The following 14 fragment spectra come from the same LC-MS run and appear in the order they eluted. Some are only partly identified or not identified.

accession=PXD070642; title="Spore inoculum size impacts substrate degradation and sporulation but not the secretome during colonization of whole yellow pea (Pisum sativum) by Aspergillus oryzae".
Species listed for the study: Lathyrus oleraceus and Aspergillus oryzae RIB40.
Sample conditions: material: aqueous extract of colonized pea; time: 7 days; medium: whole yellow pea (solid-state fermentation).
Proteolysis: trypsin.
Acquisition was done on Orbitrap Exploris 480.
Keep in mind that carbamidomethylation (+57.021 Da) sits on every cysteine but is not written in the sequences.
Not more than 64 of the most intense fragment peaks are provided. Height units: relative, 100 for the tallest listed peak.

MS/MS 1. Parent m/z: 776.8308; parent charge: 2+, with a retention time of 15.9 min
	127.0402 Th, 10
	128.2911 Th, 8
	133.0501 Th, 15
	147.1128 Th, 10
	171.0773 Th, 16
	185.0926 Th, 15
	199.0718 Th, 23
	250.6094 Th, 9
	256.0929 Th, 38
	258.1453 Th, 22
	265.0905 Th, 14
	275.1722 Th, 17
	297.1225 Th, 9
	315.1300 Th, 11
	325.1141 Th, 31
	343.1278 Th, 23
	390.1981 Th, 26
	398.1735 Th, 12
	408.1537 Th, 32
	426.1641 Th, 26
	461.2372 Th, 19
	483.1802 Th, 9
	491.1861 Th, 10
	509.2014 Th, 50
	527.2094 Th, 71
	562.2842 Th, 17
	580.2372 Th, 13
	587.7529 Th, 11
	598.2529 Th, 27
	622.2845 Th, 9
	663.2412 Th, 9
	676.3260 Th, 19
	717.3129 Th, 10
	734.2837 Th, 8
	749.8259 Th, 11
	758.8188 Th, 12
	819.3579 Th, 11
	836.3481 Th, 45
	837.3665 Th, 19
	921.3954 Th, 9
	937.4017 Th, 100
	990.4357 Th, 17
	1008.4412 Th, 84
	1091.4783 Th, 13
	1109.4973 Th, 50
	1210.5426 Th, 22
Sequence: TD(-h2o)GSTTATCNTADQK
Estimated probability: 0.45
Could also be: T(-h2o)DGSTTATCNTADQK, 0.40
Neutral mass: 1551.647 Da
Annotated peaks for the leading candidate: {"y1": 147.1128, "y2": 275.1722, "y3": 390.1981, "y4": 461.2372, "y5": 562.2842, "y6": 676.3260, "y7": 836.3481, "y8": 937.4017, "y9": 1008.4412, "y10": 1109.4973, "y11": 1210.5426, "b2": 199.0718, "b3": 256.0929, "b4": 343.1278, "b8": 717.3129, "y2-17": 258.1453, "y9-18": 990.4357, "y10-18": 1091.4783, "b4-18": 325.1141, "b5-18": 426.1641, "b6-18": 527.2094, "b7-18": 598.2529, "a2": 171.0773, "a4": 315.1300}

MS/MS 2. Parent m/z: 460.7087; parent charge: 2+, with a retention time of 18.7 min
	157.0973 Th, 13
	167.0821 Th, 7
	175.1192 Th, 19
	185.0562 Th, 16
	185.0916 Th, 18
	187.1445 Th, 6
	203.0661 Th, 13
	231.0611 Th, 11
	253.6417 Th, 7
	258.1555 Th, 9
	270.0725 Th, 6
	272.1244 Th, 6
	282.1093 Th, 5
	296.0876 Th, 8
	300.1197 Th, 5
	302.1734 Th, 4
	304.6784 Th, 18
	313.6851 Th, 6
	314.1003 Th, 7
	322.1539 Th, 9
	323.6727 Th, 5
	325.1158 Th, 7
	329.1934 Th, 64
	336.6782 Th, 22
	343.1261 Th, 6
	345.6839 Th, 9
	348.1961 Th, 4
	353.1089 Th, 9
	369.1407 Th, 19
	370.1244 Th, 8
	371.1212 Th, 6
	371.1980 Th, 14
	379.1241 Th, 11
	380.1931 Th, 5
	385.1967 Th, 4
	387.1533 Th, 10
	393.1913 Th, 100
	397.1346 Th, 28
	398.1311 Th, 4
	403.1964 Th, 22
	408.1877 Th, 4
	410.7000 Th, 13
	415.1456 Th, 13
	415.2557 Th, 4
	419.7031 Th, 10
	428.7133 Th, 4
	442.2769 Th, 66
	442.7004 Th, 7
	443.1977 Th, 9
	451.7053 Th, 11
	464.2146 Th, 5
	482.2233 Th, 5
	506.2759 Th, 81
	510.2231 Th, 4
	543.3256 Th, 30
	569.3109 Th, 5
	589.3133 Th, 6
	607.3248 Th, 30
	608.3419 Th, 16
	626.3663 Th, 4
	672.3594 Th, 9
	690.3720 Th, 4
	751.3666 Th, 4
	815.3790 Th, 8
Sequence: DDT(-h2o)TIAM(ox)R
Estimated probability: 0.85
Modified residues: dehydration on T3 and oxidation on M7
Formula: C36H61N11O15S
Backbone bonds with an ion: 7 of 7
Neutral mass: 919.403 Da
Annotated peaks: {"y1": 175.1192, "y2": 322.1539, "y3": 393.1913, "y4": 506.2759, "y4(2+)": 253.6417, "y5": 607.3248, "y6(2+)": 345.6839, "y7(2+)": 403.1964, "b2": 231.0611, "b3": 314.1003, "b4": 415.1456, "y2-64": 258.1555, "y3-64": 329.1934, "y4-64": 442.2769, "y5-64": 543.3256, "y5-18": 589.3133, "y6-64": 626.3663, "y6-64(2+)": 313.6851, "y6-18(2+)": 336.6782, "y7-64(2+)": 371.1980, "b3-18": 296.0876, "b4-18": 397.1346, "b5-18": 510.2231, "a2": 203.0661, "a4": 387.1533, "precursor-64(2+)": 428.7133, "precursor-18(2+)": 451.7053, "int T(-h2o)T-28": 157.0973, "int T(-h2o)T-18": 167.0821, "int T(-h2o)T": 185.0916, "int DT(-h2o)T-18": 282.1093, "int DT(-h2o)T": 300.1197}

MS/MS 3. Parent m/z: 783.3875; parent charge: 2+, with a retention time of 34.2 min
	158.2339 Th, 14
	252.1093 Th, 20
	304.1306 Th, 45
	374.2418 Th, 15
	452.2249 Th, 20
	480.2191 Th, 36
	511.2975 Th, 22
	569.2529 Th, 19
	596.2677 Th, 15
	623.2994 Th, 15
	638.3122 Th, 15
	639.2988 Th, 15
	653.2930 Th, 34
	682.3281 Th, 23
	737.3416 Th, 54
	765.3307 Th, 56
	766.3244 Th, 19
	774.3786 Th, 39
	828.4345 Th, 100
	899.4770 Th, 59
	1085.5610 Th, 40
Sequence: LDNHWAPGYHNIK with an M+1 precursor
Estimated probability: 0.99
Modified residues: none
Formula: C72H101N21O19
Backbone bonds with an ion: 6 of 12
Neutral mass: 1564.760 Da (M+1 peak)
Annotated peaks: {"y3": 374.2418, "y4": 511.2975, "y7": 828.4345, "y8": 899.4770, "y9": 1085.5610, "b4": 480.2191, "b6": 737.3416, "b10(2+)": 596.2677, "b11(2+)": 653.2930, "a4": 452.2249, "precursor-17(2+)": 774.3786, "int NH": 252.1093, "int PGYHNI": 682.3281}

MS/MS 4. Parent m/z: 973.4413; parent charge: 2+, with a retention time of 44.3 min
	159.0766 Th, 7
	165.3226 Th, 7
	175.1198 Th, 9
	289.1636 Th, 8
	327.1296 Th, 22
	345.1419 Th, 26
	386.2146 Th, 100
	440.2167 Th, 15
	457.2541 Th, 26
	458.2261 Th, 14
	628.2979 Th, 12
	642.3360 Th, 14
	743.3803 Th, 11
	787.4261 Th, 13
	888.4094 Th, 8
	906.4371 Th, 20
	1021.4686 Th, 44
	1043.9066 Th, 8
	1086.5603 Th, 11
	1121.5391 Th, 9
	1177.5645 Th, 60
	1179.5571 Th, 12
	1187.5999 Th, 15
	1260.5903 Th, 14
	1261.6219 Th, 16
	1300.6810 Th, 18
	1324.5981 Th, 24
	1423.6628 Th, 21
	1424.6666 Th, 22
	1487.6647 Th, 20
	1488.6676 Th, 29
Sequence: ADGTIYM(ox)GVDYTNAAPGGR with an M+1 precursor
Estimated probability: 0.99
Modified residues: oxidation on M7
Formula: C82H125N23O30S
Backbone bonds with an ion: 12 of 18
Neutral mass: 1944.868 Da (M+1 peak)
Annotated peaks: {"y1": 175.1198, "y3": 289.1636, "y4": 386.2146, "y5": 457.2541, "y7": 642.3360, "y8": 743.3803, "y9": 906.4371, "y10": 1021.4686, "y12": 1177.5645, "y13": 1324.5981, "y14": 1487.6647, "b4": 345.1419, "b5": 458.2261, "y14-64": 1423.6628, "b4-18": 327.1296, "b5-18": 440.2167, "a2": 159.0766, "y14-64 iso1": 1424.6666, "y14 iso1": 1488.6676}

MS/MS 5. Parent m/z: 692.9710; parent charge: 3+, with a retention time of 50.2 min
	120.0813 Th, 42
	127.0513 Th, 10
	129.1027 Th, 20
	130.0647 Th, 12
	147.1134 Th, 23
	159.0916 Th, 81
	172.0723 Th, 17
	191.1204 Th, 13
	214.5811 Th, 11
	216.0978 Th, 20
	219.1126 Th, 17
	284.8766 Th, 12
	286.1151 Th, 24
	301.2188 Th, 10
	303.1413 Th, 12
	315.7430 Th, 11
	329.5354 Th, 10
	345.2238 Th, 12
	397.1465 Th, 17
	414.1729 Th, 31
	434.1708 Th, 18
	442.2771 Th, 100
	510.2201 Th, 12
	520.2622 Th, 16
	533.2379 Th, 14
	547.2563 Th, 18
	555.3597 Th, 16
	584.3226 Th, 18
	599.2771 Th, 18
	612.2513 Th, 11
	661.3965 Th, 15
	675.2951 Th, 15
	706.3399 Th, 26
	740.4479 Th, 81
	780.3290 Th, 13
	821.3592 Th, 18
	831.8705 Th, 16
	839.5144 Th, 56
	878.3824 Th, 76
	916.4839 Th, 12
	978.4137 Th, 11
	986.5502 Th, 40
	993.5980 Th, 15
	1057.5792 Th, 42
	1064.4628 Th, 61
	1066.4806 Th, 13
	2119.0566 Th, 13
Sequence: NGNQPTGQSQWGDWCNVK with an M+1 precursor
Estimated probability: 0.99
Modified residues: only the fixed ones
Formula: C87H126N28O30S
Backbone bonds with an ion: 9 of 17
Neutral mass: 2075.891 Da (M+1 peak)
Annotated peaks: {"y1": 147.1134, "y4": 520.2622, "y5": 706.3399, "y6": 821.3592, "y7": 878.3824, "y8": 1064.4628, "y14(2+)": 831.8705, "b2": 172.0723, "b3": 286.1151, "b4": 414.1729, "y1-18": 129.1027, "b4-17": 397.1465, "b8-17": 780.3290, "int PTGQSQ": 599.2771, "Imm-W": 159.0916}

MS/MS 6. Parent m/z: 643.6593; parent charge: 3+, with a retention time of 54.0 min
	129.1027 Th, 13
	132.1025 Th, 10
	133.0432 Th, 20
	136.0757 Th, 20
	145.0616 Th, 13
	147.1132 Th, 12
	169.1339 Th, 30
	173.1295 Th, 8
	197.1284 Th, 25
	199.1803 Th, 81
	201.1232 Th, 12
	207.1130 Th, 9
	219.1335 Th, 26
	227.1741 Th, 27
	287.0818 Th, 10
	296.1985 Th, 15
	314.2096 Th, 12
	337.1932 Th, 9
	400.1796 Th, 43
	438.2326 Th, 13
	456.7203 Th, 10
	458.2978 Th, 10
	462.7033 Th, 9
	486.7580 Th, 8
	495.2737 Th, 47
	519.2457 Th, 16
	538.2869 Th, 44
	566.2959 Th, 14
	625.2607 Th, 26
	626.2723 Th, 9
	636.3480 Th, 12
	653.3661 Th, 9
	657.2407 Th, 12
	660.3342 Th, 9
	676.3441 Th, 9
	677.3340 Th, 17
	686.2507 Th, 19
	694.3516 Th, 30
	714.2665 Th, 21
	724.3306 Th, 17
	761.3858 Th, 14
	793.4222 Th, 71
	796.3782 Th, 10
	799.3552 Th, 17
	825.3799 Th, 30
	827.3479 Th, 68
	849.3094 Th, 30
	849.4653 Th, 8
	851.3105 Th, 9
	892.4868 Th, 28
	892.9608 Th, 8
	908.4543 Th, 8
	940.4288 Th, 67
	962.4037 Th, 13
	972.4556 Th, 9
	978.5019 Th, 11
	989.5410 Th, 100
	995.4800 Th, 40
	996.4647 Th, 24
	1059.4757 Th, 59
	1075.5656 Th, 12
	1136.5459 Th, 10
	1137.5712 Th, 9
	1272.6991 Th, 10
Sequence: GSCSAGHGILPVVQQTW(kyn)K
Estimated probability: 0.90
Modified residues: oxidation to kynurenine on W17
Formula: C83H133N25O26S
Backbone bonds with an ion: 11 of 17
Neutral mass: 1927.956 Da
Annotated peaks: {"y1": 147.1132, "y3": 438.2326, "y4": 566.2959, "y5": 694.3516, "y6": 793.4222, "y7": 892.4868, "y8": 989.5410, "y8(2+)": 495.2737, "y16(2+)": 892.9608, "b2": 145.0616, "b7": 657.2407, "b8": 714.2665, "b9": 827.3479, "b10": 940.4288, "b11(2+)": 519.2457, "b12": 1136.5459, "y1-18": 129.1027, "y5-18": 676.3441, "y5-17": 677.3340, "y8-17(2+)": 486.7580, "b3-18": 287.0818, "a9": 799.3552, "int PV-28": 169.1339, "int PV": 197.1284, "int IL-28": 199.1803, "int IL": 227.1741, "int PVV": 296.1985, "int PVVQQT": 653.3661, "Imm-C(cam)": 133.0432}

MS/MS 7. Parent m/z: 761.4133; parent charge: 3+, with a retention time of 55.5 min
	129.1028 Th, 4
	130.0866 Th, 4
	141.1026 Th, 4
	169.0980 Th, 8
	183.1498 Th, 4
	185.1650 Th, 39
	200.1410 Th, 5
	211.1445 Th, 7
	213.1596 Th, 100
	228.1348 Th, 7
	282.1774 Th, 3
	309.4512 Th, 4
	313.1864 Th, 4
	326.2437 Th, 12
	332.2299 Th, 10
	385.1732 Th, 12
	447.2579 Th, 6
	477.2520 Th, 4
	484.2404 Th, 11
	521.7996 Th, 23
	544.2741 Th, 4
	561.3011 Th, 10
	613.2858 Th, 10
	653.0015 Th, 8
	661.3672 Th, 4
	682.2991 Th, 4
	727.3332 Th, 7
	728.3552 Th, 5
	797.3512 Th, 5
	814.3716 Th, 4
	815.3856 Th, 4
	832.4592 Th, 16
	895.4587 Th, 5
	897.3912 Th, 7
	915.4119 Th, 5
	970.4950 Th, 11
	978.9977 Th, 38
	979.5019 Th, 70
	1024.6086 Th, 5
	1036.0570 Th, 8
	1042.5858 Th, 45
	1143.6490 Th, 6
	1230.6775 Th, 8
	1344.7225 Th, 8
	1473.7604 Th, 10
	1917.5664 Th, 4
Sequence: VLIPASEVENSTPLATVNN(deam)GKK
Estimated probability: 0.98
Modified residues: deamidation on N19
Formula: C99H168N26O35
Backbone bonds with an ion: 11 of 21
Neutral mass: 2281.218 Da
Annotated peaks: {"y3": 332.2299, "y4": 447.2579, "y5": 561.3011, "y8": 832.4592, "y10": 1042.5858, "y10(2+)": 521.7996, "y11": 1143.6490, "y12": 1230.6775, "y13": 1344.7225, "y14": 1473.7604, "y19(2+)": 978.9977, "y19(3+)": 653.0015, "b2": 213.1596, "b3": 326.2437, "y1-18": 129.1028, "y1-17": 130.0866, "y5-17": 544.2741, "y19-17(2+)": 970.4950, "a2": 185.1650, "int PA-28": 141.1026, "int PA": 169.0980, "int IP-28": 183.1498, "int IP": 211.1445, "int PASE": 385.1732, "int PASEV": 484.2404, "int PASEVE": 613.2858, "y19(2+) iso1": 979.5019}

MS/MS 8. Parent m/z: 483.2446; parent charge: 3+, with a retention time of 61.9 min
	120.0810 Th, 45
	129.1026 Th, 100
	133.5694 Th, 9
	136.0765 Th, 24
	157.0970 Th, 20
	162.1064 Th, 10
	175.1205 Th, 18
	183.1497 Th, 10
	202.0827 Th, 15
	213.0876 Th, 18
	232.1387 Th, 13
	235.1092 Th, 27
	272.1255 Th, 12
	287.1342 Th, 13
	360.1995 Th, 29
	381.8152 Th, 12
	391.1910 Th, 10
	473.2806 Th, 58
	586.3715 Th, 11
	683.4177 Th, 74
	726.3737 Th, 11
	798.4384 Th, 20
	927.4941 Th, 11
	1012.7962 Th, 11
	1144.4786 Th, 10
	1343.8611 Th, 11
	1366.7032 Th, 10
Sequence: GVDFTEDPLLQGR with an M+1 precursor
Estimated probability: 0.99
Modified residues: none
Formula: C63H99N17O22
Backbone bonds with an ion: 10 of 12
Neutral mass: 1446.712 Da (M+1 peak)
Annotated peaks: {"y1": 175.1205, "y2": 232.1387, "y3": 360.1995, "y4": 473.2806, "y5": 586.3715, "y6": 683.4177, "y7": 798.4384, "y8": 927.4941, "b2": 157.0970, "b3": 272.1255, "a2": 129.1026, "int DP": 213.0876, "Imm-F": 120.0810}

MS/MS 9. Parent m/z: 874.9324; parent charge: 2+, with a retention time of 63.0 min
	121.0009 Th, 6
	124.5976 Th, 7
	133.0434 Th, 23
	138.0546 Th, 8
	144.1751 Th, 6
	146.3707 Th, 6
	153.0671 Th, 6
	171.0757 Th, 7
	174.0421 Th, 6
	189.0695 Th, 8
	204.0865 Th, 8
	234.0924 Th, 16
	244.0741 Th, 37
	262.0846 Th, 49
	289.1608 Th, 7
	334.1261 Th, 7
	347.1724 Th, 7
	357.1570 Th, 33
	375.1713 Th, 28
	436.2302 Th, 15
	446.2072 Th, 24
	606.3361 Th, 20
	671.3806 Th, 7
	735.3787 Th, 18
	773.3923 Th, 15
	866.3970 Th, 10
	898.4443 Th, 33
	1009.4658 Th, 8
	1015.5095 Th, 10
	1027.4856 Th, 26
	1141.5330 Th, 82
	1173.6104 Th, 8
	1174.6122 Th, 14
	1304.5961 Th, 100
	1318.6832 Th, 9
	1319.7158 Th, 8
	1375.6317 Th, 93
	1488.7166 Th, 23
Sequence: CTLAQWLTPAQTSNR with an M+2 precursor
Estimated probability: 0.35
Could also be: CTALQWLTPAQTSNR with an M+2 precursor, 0.30
Neutral mass: 1747.850 Da (M+2 peak)
Annotated peaks for the leading candidate: {"y2": 289.1608, "y7": 773.3923, "y10": 1173.6104, "b2": 262.0846, "b3": 375.1713, "b4": 446.2072, "b2-18": 244.0741, "b3-18": 357.1570, "a1": 133.0434, "a2": 234.0924, "a3": 347.1724, "y10 iso1": 1174.6122}

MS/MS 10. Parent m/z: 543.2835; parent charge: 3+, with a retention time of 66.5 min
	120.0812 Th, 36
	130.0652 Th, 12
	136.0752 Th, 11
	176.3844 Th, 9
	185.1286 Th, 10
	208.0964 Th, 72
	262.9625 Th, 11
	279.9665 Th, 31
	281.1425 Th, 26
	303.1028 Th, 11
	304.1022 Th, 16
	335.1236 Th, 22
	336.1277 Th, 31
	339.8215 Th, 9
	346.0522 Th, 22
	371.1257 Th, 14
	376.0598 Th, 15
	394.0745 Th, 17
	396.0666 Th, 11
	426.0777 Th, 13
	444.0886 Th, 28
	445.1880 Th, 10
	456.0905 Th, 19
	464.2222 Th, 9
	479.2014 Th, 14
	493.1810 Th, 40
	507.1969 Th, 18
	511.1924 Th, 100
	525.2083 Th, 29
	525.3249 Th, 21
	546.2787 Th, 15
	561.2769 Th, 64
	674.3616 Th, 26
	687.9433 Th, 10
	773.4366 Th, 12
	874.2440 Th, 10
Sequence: ALVGDVDNAVLPAW(diox)R
Estimated probability: 0.40
Neutral mass: 1626.829 Da
Annotated peaks: {"y3": 464.2222, "y4": 561.2769, "y4(2+)": 281.1425, "y5": 674.3616, "y6": 773.4366, "b2": 185.1286}

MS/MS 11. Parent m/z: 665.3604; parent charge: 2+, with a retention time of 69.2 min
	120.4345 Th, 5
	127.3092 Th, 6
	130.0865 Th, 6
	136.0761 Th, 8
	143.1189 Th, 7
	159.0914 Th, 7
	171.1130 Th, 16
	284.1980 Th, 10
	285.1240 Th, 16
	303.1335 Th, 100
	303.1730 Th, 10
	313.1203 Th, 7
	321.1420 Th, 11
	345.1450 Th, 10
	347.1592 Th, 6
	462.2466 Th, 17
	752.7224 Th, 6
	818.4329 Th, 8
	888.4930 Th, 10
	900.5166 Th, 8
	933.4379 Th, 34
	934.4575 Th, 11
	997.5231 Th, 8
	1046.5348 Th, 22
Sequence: VAIIDGLADPW(kyn)R
Estimated probability: 0.40
Neutral mass: 1328.706 Da
Annotated peaks: {"y3": 462.2466, "y8": 933.4379, "y9": 1046.5348, "b2": 171.1130, "b3": 284.1980, "a2": 143.1189, "Imm-W": 159.0914}

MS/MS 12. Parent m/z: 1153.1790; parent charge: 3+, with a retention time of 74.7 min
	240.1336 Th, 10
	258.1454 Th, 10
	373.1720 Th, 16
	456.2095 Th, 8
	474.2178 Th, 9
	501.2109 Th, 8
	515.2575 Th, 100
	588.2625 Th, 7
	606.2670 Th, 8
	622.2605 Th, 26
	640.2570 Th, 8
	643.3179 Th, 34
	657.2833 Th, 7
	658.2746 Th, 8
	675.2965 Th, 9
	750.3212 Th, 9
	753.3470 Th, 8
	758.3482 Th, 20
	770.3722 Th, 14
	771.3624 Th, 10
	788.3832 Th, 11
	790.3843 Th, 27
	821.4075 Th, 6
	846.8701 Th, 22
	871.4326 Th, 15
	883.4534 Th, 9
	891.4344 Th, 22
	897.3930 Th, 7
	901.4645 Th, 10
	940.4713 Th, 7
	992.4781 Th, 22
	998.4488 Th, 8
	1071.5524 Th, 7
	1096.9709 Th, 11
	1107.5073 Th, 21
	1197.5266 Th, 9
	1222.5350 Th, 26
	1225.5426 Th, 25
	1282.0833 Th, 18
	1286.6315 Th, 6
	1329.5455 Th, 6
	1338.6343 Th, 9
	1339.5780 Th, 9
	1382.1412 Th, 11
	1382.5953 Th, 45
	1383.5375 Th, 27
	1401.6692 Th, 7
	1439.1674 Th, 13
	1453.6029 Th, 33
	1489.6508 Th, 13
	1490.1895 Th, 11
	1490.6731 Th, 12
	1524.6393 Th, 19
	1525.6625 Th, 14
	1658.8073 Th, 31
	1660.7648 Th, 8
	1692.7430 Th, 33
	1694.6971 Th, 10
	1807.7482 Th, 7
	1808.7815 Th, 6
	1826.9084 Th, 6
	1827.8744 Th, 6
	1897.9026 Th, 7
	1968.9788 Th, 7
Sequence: SGLDTNSLLGSIHTFDPAAACDDTTFQP(ox)CSSR
Estimated probability: 0.70
Neutral mass: 3456.515 Da
Annotated peaks: {"y5": 622.2605, "y6": 750.3212, "y7": 897.3930, "y8": 998.4488, "y11": 1329.5455, "b3": 258.1454, "b4": 373.1720, "b5": 474.2178, "b6": 588.2625, "b7": 675.2965, "b8": 788.3832, "b9": 901.4645, "b16": 1658.8073, "b18": 1826.9084, "b19": 1897.9026, "b20": 1968.9788, "b3-18": 240.1336, "b5-18": 456.2095, "b7-18": 657.2833, "b7-17": 658.2746, "b8-18": 770.3722, "b8-17": 771.3624, "b9-18": 883.4534, "b10-18": 940.4713, "b16-17(2+)": 821.4075, "int HTFD": 501.2109}

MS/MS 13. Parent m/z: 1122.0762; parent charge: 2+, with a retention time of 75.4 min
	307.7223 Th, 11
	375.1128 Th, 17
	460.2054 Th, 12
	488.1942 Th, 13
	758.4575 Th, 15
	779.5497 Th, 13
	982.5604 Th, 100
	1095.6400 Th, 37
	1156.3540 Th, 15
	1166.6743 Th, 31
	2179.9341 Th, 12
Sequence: SGDDISTTDALALPEPVQALTK with an M+1 precursor
Estimated probability: 0.60
Neutral mass: 2242.138 Da (M+1 peak)
Annotated peaks: {"y9": 982.5604, "y10": 1095.6400, "y11": 1166.6743, "b4": 375.1128, "b5": 488.1942, "a5": 460.2054}

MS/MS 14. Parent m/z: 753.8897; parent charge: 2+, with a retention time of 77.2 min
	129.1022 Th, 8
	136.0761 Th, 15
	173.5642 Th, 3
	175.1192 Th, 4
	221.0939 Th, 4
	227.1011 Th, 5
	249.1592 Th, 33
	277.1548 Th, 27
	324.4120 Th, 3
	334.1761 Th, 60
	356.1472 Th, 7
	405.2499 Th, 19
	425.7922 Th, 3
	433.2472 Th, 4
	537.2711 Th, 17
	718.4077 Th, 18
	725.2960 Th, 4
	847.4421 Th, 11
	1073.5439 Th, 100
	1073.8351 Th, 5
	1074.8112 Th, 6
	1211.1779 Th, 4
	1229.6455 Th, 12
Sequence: LYGVPEEPFIWR with an M+1 precursor
Estimated probability: 0.99
Modified residues: none
Formula: C74H104N16O18
Backbone bonds with an ion: 6 of 11
Neutral mass: 1505.765 Da (M+1 peak)
Annotated peaks: {"y1": 175.1192, "y5": 718.4077, "y6": 847.4421, "y8": 1073.5439, "y8(2+)": 537.2711, "y10": 1229.6455, "b2": 277.1548, "b3": 334.1761, "b4": 433.2472, "a2": 249.1592, "a4": 405.2499, "int YG": 221.0939, "int PE": 227.1011, "int PEE": 356.1472, "Imm-Y": 136.0761}